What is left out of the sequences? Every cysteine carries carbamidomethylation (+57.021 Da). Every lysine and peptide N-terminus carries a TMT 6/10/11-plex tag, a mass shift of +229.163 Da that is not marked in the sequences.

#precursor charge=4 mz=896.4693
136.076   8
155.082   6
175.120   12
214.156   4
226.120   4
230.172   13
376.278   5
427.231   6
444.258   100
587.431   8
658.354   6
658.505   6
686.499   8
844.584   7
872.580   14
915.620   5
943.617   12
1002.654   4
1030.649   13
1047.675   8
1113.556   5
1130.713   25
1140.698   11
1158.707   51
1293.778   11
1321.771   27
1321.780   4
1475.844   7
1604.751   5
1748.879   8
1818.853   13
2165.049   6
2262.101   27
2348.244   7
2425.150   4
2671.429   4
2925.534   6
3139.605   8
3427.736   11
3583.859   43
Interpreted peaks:
y1 +R	175.12
y4 +PAT	444.26
y6 +VD	658.35
y15	1748.88
y19	2165.05
y20 +P	2262.10
y21 +Y	2425.15
b1 +K	587.43
b2 +V	686.50
b3 +W	872.58
b4 +A	943.62
b5 +S	1030.65
b6 +Q	1158.71
b7 +Y	1321.77
b9 +PG	1475.84
b21	2925.53
b23 +VD	3139.61
y4-NH3	427.23
b6-H2O	1140.70
a2	658.51
a3	844.58
a4	915.62
a5	1002.65
a6	1130.71
a7	1293.78
int PG	155.08
int PQ	226.12
immonium Y	136.08
intact tag	230.17
Peptide: KVWASQYPGMVEYRPQFNAVDVDPATR
Chance of being right: 99%
Other possibilities: nothing close
Modifications: only the fixed ones
Theoretical neutral mass: 3581.8495 Da
Error: -0.4 ppm
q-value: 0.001
Protein: Flavocytochrome C (hcaD, Q0K5T8)
Residues: 231-257
Taxon: Cupriavidus necator
Stretches of unproven order: M10-E12, Y13-D21, V22-D23, P24-T26

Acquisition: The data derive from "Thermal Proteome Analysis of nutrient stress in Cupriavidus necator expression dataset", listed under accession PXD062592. The sample derives from Cupriavidus necator H16. Sample details: strain: H16; material: cells. Digested with trypsin. These spectra were measured on Q Exactive. These are deconvoluted peaks, so an ion of higher charge, the precursor included, can appear at its 1+ m/z.